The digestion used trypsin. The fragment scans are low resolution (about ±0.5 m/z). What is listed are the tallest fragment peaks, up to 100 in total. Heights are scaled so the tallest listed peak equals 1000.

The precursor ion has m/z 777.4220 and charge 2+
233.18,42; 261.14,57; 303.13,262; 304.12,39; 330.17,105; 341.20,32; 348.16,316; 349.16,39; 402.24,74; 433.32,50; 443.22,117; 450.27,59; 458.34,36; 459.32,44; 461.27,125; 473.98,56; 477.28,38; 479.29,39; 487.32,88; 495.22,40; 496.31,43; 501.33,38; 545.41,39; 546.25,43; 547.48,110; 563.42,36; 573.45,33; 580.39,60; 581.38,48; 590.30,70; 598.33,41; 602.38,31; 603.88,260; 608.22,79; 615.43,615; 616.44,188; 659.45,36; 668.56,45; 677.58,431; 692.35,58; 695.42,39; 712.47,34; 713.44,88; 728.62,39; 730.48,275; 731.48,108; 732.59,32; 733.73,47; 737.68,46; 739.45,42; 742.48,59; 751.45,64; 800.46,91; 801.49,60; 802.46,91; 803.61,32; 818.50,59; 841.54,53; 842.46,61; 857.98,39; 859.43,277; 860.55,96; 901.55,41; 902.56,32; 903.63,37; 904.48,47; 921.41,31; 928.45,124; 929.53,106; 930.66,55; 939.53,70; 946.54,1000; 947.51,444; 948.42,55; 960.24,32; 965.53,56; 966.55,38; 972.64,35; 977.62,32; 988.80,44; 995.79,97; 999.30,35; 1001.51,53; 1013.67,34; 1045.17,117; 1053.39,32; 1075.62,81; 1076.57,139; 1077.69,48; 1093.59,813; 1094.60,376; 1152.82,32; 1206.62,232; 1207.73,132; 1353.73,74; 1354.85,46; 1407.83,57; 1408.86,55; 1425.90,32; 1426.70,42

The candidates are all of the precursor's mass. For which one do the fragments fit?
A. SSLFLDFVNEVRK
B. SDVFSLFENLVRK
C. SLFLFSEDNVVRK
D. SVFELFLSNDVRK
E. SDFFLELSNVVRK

C (SLFLFSEDNVVRK).

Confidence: 0.99
Peak labels:
| m/z | ion |
|---|---|
| 946.54 | y8 |
| 1093.59 | y9 |
| 615.43 | y5 |
| 947.51 | y8 iso1 |
| 677.58 | y11(2+) |
| 1094.60 | y9 iso1 |
| 348.16 | b3 |
| 859.43 | y7 |
| 730.48 | y6 |
| 303.13 | y2 |
| 603.88 | y10(2+) |
| 1206.62 | y10 |
| 616.44 | y5 iso1 |
| 1076.57 | y9-17 |
| 1207.73 | y10 iso1 |
| 461.27 | b4 |
| 928.45 | y8-18 |
| 443.22 | b4-18 |
| 547.48 | y9(2+) |
| 731.48 | y6 iso1 |
| 330.17 | b3-18 |
| 860.55 | y7 iso1 |
| 713.44 | y6-17 |
| 1075.62 | y9-18 |
| 1353.73 | y11 |
| 402.24 | y3 |
| 590.30 | b5-18 |
| 939.53 | b8 |
| 842.46 | y7-17 |
| 580.39 | a5 |
| 1407.83 | b12 |
| 1408.86 | b12 iso1 |
| 841.54 | y7-18 |
| 433.32 | a4 |
| 1077.69 | y9-17 iso1 |
| 1354.85 | y11 iso1 |
| 598.33 | y5-17 |
| 695.42 | b6 |
| 501.33 | y4 |
| 712.47 | y6-18 |
| 1053.39 | b9 |
| 921.41 | b8-18 |